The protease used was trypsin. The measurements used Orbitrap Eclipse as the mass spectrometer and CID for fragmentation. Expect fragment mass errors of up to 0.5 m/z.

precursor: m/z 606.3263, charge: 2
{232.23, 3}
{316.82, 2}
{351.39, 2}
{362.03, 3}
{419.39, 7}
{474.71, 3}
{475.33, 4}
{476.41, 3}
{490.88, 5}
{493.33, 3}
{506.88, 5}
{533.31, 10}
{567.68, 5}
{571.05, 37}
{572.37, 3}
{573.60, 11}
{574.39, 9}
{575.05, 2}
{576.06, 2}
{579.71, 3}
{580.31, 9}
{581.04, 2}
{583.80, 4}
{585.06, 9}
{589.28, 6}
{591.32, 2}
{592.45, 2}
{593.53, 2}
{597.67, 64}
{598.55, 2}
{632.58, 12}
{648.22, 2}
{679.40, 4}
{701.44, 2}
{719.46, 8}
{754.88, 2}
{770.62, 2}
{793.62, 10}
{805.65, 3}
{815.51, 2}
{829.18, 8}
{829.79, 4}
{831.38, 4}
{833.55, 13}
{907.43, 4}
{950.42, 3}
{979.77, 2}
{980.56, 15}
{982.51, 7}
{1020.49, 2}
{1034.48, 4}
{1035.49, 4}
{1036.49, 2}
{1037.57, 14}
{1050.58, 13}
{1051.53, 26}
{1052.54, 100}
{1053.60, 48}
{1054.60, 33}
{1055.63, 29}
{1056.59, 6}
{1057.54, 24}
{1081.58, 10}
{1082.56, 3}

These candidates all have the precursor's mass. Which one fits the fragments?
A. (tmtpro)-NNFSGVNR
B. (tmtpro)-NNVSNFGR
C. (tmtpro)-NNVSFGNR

(tmtpro)-NNVSNFGR, listed as B. The b and y ions that match come to 5 for A, 12 for B and 9 for C.

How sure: 99%
What each peak is: 232.23 [y2] | 493.33 [y4] | 580.31 [y5] | 679.40 [y6] | 793.62 [y7] | 419.39 [b1] | 533.31 [b2] | 632.58 [b3] | 719.46 [b4] | 833.55 [b5] | 980.56 [b6] | 1037.57 [b7] | 475.33 [y4-H2O] | 701.44 [b4-H2O] | 815.51 [b5-H2O] | 1020.49 [b7-NH3] | 597.67 [prec-H2O++]